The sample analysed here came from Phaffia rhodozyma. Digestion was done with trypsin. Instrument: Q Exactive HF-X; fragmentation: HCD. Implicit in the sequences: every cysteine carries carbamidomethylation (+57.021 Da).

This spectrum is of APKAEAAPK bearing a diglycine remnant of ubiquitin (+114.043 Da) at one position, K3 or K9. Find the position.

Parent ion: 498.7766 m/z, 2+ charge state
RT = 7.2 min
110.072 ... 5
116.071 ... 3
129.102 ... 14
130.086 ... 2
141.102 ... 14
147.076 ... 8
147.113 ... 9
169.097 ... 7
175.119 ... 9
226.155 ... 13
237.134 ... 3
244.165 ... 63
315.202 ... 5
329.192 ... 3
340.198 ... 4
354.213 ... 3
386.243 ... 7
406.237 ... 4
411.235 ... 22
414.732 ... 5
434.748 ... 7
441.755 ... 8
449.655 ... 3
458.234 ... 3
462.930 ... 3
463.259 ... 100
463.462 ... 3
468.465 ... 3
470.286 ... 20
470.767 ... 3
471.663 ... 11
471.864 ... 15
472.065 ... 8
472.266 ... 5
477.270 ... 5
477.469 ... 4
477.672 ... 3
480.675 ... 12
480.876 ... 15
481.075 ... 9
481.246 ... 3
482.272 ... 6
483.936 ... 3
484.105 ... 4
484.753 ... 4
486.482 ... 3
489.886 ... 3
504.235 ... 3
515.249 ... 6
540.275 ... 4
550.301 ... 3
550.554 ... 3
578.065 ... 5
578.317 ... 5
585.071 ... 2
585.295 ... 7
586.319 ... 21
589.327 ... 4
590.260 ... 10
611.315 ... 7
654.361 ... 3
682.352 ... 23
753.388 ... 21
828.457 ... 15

The answer is K3, corresponding to APK(+114.04)AEAAPK. The ion evidence from y2 at 244.165, b3 at 411.235 and b7 at 753.388 matches a modified K3 and not a modification on K9.

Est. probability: 0.99
Labelled peaks: 147.113 y1, 244.165 y2, 315.202 y3, 386.243 y4, 586.319 y6, 828.457 y7, 414.732 y7²⁺, 463.259 y8²⁺, 169.097 b2, 411.235 b3, 482.272 b4, 611.315 b5, 682.352 b6, 753.388 b7, 129.102 y1-H2O, 130.086 y1-NH3, 226.155 y2-H2O, 141.102 a2, 654.361 a6, 340.198 int. PK(+114.04), 540.275 int. PK(+114.04)AE